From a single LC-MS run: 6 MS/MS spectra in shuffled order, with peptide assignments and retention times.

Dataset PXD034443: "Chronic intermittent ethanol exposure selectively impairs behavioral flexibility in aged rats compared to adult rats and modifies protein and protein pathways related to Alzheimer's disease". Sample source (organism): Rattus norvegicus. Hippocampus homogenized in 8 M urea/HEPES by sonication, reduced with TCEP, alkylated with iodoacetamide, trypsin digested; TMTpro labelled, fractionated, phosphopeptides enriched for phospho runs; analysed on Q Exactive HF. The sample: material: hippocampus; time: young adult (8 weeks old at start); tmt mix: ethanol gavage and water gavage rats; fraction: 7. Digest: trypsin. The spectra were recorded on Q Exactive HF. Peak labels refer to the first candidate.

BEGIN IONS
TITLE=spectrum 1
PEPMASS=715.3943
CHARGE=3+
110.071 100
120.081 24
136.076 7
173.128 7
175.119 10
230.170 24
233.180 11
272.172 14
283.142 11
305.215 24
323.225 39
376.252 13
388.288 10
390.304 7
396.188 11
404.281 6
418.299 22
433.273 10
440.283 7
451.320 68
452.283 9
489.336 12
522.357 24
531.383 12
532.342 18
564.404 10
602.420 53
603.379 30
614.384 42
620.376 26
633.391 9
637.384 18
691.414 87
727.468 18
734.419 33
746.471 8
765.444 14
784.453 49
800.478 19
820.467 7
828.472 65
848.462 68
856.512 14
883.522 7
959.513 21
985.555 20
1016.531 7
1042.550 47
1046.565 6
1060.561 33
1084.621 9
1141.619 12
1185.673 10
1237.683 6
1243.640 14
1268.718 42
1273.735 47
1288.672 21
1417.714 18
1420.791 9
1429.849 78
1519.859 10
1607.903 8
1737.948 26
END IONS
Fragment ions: 451.32 [y1 +K(tmtpro)], 614.38 [y2 +Y], 727.47 [y3 +I], 856.51 [y4 +E], 985.56 [y5 +E], 1084.62 [y6 +V], 1185.67 [y7 +T], 376.25 [b1 +(tmtpro)-A], 489.34 [b2 +I], 620.38 [b3 +M], 691.41 [b4 +A], 828.47 [b5 +H], 959.51 [b6 +M], 1060.56 [b7 +T], 1288.67 [b9 +VE], 1417.71 [b10 +E], 1042.55 [b7-H2O], 1141.62 [b8-H2O], 800.48 [a5], 110.07 [imm H], 136.08 [imm Y], 305.22 [cleaved tag]
Peptide: (tmtpro)-AIMAHMTVEEIYK(tmtpro)
How sure: 99%
Other contenders: -
Retention time: 80.2 min

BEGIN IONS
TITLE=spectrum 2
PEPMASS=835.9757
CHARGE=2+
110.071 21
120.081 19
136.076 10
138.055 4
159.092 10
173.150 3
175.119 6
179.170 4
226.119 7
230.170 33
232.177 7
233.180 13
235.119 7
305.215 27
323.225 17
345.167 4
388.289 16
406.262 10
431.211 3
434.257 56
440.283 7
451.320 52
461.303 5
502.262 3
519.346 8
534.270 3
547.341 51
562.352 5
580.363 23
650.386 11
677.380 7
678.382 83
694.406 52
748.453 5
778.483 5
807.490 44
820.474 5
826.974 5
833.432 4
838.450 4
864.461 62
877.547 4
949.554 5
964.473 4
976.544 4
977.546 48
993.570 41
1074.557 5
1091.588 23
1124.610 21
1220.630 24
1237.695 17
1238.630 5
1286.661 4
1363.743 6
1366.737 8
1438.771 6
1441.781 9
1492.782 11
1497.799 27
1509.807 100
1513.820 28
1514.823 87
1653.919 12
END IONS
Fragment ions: 451.32 [y1 +K(tmtpro)], 580.36 [y2 +E], 694.41 [y3 +N], 807.49 [y4 +L], 993.57 [y5 +W], 1124.61 [y6 +M], 1237.70 [y7 +L], 434.26 [b1 +(tmtpro)-E], 547.34 [b2 +L], 678.38 [b3 +M], 864.46 [b4 +W], 977.55 [b5 +L], 1091.59 [b6 +N], 1220.63 [b7 +E], 562.35 [y2-H2O], 677.38 [y3-NH3], 976.54 [y5-NH3], 1074.56 [b6-NH3], 406.26 [a1], 519.35 [a2], 650.39 [a3], 949.55 [a5], 826.97 [p-H2O²⁺], 431.21 [LMW internal], 159.09 [imm W], 305.22 [cleaved tag]
Peptide: (tmtpro)-ELMWLNEK(tmtpro)
How sure: 99%
Other contenders: -
Retention time: 89.5 min

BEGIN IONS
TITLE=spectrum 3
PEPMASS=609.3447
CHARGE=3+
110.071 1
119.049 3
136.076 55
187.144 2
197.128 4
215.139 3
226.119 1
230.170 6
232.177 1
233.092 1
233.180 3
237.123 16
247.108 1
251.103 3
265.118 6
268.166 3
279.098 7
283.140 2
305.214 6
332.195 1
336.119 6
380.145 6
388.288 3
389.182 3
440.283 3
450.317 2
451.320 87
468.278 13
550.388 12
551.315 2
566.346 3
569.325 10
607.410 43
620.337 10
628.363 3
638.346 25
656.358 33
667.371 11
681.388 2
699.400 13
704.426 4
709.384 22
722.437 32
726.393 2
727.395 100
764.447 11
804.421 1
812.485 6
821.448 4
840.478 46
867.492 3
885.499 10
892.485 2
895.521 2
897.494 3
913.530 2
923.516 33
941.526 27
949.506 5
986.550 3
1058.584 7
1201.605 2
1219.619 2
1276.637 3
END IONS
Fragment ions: 451.32 [y1 +K(tmtpro)], 550.39 [y2 +V], 607.41 [y3 +G], 722.44 [y4 +D], 885.50 [y5 +Y], 986.55 [y6 +T], 468.28 [b1 +(tmtpro)-Y], 569.33 [b2 +T], 656.36 [b3 +S], 727.40 [b4 +A], 840.48 [b5 +L], 941.53 [b6 +T], 1219.62 [b8 +YD], 1276.64 [b9 +G], 704.43 [y4-H2O], 867.49 [y5-H2O], 551.32 [b2-H2O], 638.35 [b3-H2O], 709.38 [b4-H2O], 923.52 [b6-H2O], 1201.61 [b8-H2O], 440.28 [a1], 628.36 [a3], 699.40 [a4], 812.49 [a5], 913.53 [a6], 187.14 [LT-CO internal], 197.13 [LT-H2O internal], 215.14 [LT internal], 237.12 [TY-CO internal], 247.11 [TY-H2O internal], 251.10 [YD-CO internal], 265.12 [TY internal], 279.10 [YD internal], 336.12 [YDG internal], 380.15 [TYD internal], 136.08 [imm Y], 305.21 [cleaved tag]
Peptide: (tmtpro)-YTSALTYDGVK(tmtpro)
How sure: 99%
Other contenders: -
Retention time: 74.5 min

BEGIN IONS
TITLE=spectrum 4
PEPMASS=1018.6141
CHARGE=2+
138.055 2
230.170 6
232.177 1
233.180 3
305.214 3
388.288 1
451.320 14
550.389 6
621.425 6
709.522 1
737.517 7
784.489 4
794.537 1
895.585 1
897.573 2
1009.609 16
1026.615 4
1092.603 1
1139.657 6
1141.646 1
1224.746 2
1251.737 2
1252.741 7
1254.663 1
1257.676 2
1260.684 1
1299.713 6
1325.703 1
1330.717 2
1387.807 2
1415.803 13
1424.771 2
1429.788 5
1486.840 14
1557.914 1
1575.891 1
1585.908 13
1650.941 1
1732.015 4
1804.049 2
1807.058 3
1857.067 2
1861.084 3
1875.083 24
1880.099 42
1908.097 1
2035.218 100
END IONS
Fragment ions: 451.32 [y1 +K(tmtpro)], 550.39 [y2 +V], 621.43 [y3 +A], 784.49 [y4 +Y], 897.57 [y5 +L], 1026.62 [y6 +E], 1141.65 [y7 +D], 1299.71 [y9 +GT], 737.52 [b1 +(tmtpro)-K(tmtpro)], 794.54 [b2 +G], 895.59 [b3 +T], 1139.66 [b5 +DE], 1252.74 [b6 +L], 1415.80 [b7 +Y], 1486.84 [b8 +A], 1585.91 [b9 +V], 709.52 [a1], 1224.75 [a6], 1387.81 [a7], 1557.91 [a9], 1009.61 [p-H2O²⁺], 305.21 [cleaved tag]
Peptide: (tmtpro)-K(tmtpro)GTDELYAVK(tmtpro)
How sure: 99%
Other contenders: -
Retention time: 61.5 min

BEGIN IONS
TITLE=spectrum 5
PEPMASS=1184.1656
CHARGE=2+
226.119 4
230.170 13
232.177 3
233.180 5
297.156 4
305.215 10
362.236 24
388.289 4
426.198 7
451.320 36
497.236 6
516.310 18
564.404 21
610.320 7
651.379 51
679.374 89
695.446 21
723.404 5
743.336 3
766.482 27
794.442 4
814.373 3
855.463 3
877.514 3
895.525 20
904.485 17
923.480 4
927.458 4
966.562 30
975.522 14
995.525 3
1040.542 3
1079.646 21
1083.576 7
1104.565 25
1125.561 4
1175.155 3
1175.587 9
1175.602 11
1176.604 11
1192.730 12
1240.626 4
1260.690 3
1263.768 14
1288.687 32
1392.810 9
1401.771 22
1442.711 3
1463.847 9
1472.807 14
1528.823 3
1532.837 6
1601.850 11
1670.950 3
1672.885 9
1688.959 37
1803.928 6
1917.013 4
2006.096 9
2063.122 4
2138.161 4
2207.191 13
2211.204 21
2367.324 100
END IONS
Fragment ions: 451.32 [y1 +K(tmtpro)], 564.40 [y2 +L], 695.45 [y3 +M], 766.48 [y4 +A], 895.53 [y5 +E], 966.56 [y6 +A], 1079.65 [y7 +L], 1192.73 [y8 +L], 1263.77 [y9 +A], 1392.81 [y10 +E], 1463.85 [y11 +A], 1688.96 [y13 +PQ], 2006.10 [y16 +PGY], 362.24 [b1 +(tmtpro)-G], 516.31 [b3 +PG], 679.37 [b4 +Y], 904.49 [b6 +PQ], 975.52 [b7 +A], 1104.57 [b8 +E], 1175.60 [b9 +A], 1288.69 [b10 +L], 1401.77 [b11 +L], 1472.81 [b12 +A], 1601.85 [b13 +E], 1672.89 [b14 +A], 1803.93 [b15 +M], 1917.01 [b16 +L], 877.51 [y5-H2O], 1670.95 [y13-H2O], 651.38 [a4], 1260.69 [a10], 1175.16 [p-H2O²⁺], 2367.32 [p], 226.12 [PQ internal], 297.16 [PQA internal], 426.20 [PQAE internal], 497.24 [PQAEA internal], 610.32 [PQAEAL internal], 305.22 [cleaved tag], 1176.60 [b9 13C]
Peptide: (tmtpro)-GPGYPQAEALLAEAMLK(tmtpro)
How sure: 99%
Other contenders: -
Retention time: 105.1 min

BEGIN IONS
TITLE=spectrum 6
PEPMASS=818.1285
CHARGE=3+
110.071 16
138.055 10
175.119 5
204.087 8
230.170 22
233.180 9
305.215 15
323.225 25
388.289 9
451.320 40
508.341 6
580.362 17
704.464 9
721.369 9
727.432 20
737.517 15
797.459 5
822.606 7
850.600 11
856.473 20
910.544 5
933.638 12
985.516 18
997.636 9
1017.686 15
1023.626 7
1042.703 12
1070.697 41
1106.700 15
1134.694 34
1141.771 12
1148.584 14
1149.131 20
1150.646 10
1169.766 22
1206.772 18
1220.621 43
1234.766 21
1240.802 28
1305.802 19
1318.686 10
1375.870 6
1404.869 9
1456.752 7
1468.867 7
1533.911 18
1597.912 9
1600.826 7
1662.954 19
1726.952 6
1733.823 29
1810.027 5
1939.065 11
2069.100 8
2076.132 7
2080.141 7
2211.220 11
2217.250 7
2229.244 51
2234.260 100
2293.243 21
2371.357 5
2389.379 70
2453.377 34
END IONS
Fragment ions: 451.32 [y1 +K(tmtpro)], 580.36 [y2 +E], 727.43 [y3 +F], 856.47 [y4 +E], 985.52 [y5 +E], 1148.58 [y6 +Y], 1318.69 [y8 +VA], 737.52 [b1 +(tmtpro)-K(tmtpro)], 850.60 [b2 +L], 997.64 [b3 +M(ox)], 1134.69 [b4 +H], 933.64 [b3-CH4SO], 1070.70 [b4-CH4SO], 1169.77 [b5-CH4SO], 1240.80 [b6-CH4SO], 822.61 [a2], 1106.70 [a4], 110.07 [imm H], 305.22 [cleaved tag]
Peptide: (tmtpro)-K(tmtpro)LM(ox)HVAYEEFEK(tmtpro)
How sure: 99%
Other contenders: -
Retention time: 62.3 min